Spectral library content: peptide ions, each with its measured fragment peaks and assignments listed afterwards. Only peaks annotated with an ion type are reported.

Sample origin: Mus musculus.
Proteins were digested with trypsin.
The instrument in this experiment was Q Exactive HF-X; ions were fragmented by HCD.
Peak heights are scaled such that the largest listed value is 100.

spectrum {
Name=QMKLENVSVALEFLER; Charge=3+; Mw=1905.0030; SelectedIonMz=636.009
n            Product m/z  Abundance    annotation
1            1063.578     32           y9+
2            976.548      31           y8+
3            930.469      10           b8+
4            912.459      17           b8-H2O+
5            877.478      100          y7+
6            843.438      6            b7+
7            826.417      8            b7-NH3+
8            806.441      74           y6+
9            744.373      14           b6+
10           727.345      10           b6-NH3+
11           693.357      77           y5+
12           675.349      8            y5-H2O+
13           564.315      56           y4+
14           506.267      12           b9-H2O++
15           465.740      9            b8++
16           456.734      27           b8-H2O++
17           417.246      16           y3+
18           364.177      6            b6-NH3++
19           304.162      12           y2+
20           243.134      9            LE internal
21           187.108      10           VS internal
22           185.129      9            AL internal
23           175.119      24           y1+
24           159.113      12           VS-CO internal
25           157.133      11           AL-CO internal
26           120.081      13           immonium F
}
Probability correct: 99%